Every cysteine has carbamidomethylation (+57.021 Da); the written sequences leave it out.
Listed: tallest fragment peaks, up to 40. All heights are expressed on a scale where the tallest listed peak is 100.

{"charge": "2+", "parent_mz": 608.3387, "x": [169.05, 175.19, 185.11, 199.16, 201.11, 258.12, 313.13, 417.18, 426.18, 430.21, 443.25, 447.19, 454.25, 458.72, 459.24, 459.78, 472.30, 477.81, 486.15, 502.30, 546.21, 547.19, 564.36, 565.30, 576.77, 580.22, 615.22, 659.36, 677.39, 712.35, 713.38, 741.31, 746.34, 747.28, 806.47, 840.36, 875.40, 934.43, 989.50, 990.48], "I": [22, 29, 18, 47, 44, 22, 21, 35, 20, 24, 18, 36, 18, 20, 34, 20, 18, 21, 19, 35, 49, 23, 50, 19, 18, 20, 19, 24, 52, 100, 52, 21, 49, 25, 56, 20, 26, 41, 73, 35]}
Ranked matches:
1. ILNESLVGSQR	almost certain
Mods: none
Backbone bonds with an ion: 7 of 10
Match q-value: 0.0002
Protein's organism: Trichodesmium erythraeum
Measured neutral mass: 1214.663 Da
Fragment assignments: 175.19 (y1); 447.19 (y4); 546.21 (y5); 659.36 (y6); 746.34 (y7); 875.40 (y8); 989.50 (y9); 430.21 (y4-NH3); 199.16 (a2); 313.13 (a3); 547.19 (y5+i); 747.28 (y7+i); 990.48 (y9+i)

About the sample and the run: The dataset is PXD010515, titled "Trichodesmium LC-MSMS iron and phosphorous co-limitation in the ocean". Sampled organism(s): Trichodesmium erythraeum IMS101. Sample conditions: strain: IMS101. enzyme=trypsin. The instrument in this experiment was Orbitrap Fusion. Fragment masses are of low resolution, good to about 0.5 m/z.